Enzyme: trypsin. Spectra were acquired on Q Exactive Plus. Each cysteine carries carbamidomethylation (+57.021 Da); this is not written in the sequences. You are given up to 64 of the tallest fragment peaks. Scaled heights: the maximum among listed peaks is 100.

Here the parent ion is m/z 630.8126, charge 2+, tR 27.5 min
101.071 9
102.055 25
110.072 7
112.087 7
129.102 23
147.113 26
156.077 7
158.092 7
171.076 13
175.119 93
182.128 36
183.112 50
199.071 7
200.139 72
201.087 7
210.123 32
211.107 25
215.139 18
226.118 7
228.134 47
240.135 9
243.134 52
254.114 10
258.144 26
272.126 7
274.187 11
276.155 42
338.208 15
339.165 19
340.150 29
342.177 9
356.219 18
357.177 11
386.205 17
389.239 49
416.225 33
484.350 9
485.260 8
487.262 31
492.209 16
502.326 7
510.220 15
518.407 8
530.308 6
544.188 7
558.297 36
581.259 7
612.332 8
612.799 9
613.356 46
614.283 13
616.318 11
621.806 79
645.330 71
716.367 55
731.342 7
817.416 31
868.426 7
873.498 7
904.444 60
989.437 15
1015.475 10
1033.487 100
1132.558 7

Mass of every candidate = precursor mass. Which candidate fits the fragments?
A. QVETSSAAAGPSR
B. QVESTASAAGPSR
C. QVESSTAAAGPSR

Answer: B, QVESTASAAGPSR. Ion matches (b and y): 10 for A, 12 for B and 10 for C.

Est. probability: 99%
Marked peaks: 101.071 a1; 102.055 immonium E; 112.087 immonium R-NH3; 158.092 y1-NH3; 175.119 y1; 200.139 a2; 210.123 b2-H2O; 211.107 b2-NH3; 226.118 internal AGP; 228.134 b2; 339.165 b3-H2O; 340.150 b3-NH3; 342.177 y3-NH3; 357.177 b3; 416.225 y4; 487.262 y5; 558.297 y6; 621.806 precursor-H2O++; 645.330 y7; 716.367 y8; 817.416 y9; 904.444 y10; 1015.475 y11-H2O; 1033.487 y11; 1132.558 y12